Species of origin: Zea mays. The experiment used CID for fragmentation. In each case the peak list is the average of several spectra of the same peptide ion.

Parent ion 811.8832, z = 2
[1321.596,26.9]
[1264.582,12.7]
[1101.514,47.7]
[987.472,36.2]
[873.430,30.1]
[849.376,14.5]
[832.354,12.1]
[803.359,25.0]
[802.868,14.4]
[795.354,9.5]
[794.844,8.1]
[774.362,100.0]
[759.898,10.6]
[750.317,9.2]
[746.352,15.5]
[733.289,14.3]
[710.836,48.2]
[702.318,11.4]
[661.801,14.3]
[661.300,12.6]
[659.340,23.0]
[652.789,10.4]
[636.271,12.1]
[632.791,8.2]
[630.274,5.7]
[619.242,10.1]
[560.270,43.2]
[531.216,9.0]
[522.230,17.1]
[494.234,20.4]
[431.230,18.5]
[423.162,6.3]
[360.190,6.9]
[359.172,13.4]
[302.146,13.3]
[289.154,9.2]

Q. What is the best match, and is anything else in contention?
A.
  MAVGYNNVDVEAANR	0.99

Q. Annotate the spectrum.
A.
ion	m/z
y2	289.154
b3	302.146
b4	359.172
y3	360.190
y4	431.230
y9^2	494.234
b5	522.230
y5	560.270
b6-NH3	619.242
y11^2	632.791
b6	636.271
y12-NH3^2	652.789
y6	659.340
y12^2	661.300
y12^2 isotope	661.801
y13-NH3^2	702.318
y13^2	710.836
b7-NH3	733.289
y14^2	746.352
b7	750.317
y7	774.362
precursor-H2O^2	802.868
precursor-NH3^2	803.359
b8-NH3	832.354
b8	849.376
y8	873.430
y9	987.472
y10	1101.514
y11	1264.582
y12	1321.596